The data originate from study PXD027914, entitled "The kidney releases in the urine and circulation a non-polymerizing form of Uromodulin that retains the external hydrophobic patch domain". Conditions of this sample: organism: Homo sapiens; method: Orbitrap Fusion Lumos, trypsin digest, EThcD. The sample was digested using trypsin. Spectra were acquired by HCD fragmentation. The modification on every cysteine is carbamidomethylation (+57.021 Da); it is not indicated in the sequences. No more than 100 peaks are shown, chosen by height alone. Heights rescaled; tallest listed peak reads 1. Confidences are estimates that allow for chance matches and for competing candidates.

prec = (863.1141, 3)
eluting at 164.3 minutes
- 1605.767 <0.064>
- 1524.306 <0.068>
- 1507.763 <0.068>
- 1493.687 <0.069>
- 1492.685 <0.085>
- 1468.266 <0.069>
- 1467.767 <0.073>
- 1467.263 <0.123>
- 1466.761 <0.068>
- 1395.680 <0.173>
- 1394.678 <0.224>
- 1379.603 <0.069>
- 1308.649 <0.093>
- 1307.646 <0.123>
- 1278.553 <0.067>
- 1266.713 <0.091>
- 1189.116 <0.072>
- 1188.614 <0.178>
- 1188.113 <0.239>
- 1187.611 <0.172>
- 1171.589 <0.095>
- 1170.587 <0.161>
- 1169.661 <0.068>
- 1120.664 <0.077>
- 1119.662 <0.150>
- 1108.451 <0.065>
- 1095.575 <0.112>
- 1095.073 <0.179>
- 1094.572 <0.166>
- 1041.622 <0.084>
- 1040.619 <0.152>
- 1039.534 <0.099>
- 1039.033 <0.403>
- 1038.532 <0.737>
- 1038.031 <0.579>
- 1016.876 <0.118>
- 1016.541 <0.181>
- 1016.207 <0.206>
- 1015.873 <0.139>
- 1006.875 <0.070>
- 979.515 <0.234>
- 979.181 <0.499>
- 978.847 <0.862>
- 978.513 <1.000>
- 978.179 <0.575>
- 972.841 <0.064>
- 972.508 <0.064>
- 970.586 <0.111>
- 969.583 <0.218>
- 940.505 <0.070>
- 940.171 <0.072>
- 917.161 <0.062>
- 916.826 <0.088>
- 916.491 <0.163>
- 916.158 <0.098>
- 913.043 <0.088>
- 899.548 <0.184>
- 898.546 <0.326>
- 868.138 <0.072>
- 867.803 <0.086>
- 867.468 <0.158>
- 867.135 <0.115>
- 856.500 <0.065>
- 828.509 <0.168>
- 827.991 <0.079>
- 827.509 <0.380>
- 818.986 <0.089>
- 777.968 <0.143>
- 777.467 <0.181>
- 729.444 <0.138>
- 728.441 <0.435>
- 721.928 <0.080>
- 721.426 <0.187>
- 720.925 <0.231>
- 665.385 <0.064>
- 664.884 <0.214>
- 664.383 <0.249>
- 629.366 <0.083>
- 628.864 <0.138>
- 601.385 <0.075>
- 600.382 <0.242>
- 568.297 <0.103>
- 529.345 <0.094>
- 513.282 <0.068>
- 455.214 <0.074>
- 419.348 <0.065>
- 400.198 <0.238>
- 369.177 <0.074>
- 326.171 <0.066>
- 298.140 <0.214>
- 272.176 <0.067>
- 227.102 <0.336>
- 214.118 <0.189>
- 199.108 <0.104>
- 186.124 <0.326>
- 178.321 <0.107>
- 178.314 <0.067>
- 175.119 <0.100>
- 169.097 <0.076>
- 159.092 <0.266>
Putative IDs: {"NVWLPEVELISHGLSNYVTFNR": 0.99}
Modified residues: none
Formula: C119H179N31O34
Theoretical neutral mass: 2586.3231 Da
Share of listed intensity explained: 31%
Cleavages seen: 8 of 21
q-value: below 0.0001
Annotation:
ion	m/z
immonium W	159.09
y1	175.12
a2	186.12
b2	214.12
int PEV	326.17
b3	400.20
int PEVE	455.21
b4	513.28
int PEVEL	568.30
y18 2+	1038.03
y18 2+ iso1	1038.53
y18 2+ iso2	1039.03
y18 2+ iso3	1039.53
y19 2+	1094.57
y19 2+ iso1	1095.07
y19 2+ iso2	1095.58
y10	1170.59
y10 iso1	1171.59
y20 2+	1187.61
y20 2+ iso1	1188.11
y20 2+ iso2	1188.61
y20 2+ iso3	1189.12
y11	1307.65
y11 iso1	1308.65
y12	1394.68
y12 iso1	1395.68
y13	1507.76